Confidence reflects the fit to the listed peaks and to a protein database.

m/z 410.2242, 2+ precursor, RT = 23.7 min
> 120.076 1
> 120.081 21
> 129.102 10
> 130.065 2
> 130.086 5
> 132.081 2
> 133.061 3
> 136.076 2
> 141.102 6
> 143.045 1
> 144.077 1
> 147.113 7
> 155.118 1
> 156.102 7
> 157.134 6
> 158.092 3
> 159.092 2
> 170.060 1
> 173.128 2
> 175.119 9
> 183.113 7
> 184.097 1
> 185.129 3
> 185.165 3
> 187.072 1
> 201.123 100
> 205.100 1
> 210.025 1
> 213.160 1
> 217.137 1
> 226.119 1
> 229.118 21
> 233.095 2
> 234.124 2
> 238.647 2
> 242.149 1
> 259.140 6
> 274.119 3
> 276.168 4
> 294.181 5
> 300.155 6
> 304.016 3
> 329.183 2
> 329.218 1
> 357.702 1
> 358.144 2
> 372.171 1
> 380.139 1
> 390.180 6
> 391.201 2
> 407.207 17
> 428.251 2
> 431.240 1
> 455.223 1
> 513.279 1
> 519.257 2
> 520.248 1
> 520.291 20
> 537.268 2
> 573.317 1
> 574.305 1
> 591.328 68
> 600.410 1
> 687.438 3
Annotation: y1 = 175.119 | y2 = 276.168 | y3 = 407.207 | y4 = 520.291 | y5 = 591.328 | b2 = 229.118 | b3 = 300.155 | y1-NH3 = 158.092 | y2-NH3 = 259.140 | y3-NH3 = 390.180 | y5-H2O = 573.317 | y5-NH3 = 574.305 | a2 = 201.123 | int(IA-CO) = 157.134 | int(IA) = 185.129 | int(MT-CO) = 205.100 | int(MT) = 233.095
Leading candidate: DIAIMTR [99%]
PTMs: none
Explained intensity: 68%
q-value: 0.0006
Protein: ATPase family AAA domain-containing protein 3C (ATAD3C, Q5T2N8)
Measured neutral mass: 818.434 Da

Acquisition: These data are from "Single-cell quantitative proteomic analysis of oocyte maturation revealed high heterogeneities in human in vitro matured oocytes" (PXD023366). The sample analysed here came from Homo sapiens. Recorded for this sample: material: oocyte (single cell); time: germinal vesicle stage; treatment: none (immature). Enzyme used for proteolysis: trypsin. Instrument = Q Exactive HF; fragmentation = HCD.